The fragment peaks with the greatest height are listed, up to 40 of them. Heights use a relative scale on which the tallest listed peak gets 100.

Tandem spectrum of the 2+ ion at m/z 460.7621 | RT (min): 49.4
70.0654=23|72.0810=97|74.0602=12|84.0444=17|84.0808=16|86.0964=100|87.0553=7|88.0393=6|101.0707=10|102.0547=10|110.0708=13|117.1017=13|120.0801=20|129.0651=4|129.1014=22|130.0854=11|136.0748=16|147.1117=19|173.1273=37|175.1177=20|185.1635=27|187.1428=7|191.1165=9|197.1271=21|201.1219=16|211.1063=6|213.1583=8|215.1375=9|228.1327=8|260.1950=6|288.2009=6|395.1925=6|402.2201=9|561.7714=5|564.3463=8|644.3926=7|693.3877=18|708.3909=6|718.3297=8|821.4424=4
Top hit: VQEYLIR
Est. probability: 99%
Chemical formula: C42H69N11O12 | Monoisotopic mass: 919.5127 Da | Mass error: -3.3 ppm | Matched intensity: 50% | Bonds covered: 5 of 6 | Measured neutral mass: 919.510 Da | Order not shown by the fragments: Y4-L5
Fragment matches: imm V at 72.0810 | imm E-H2O at 84.0444 | imm L/I at 86.0964 | imm Q at 101.0707 | imm E at 102.0547 | imm Y at 136.0748 | y1 at 175.1177 | b2-NH3 at 211.1063 | b2 at 228.1327 | y2 at 288.2009 | y6-H2O++ at 402.2201 | y4 at 564.3463 | y5 at 693.3877 | y6 at 821.4424

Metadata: The sample is from Sparus aurata. Experimental condition: material: skin mucus; treatment: repeated net-handling. For digestion, trypsin was used. Measured on Q Exactive.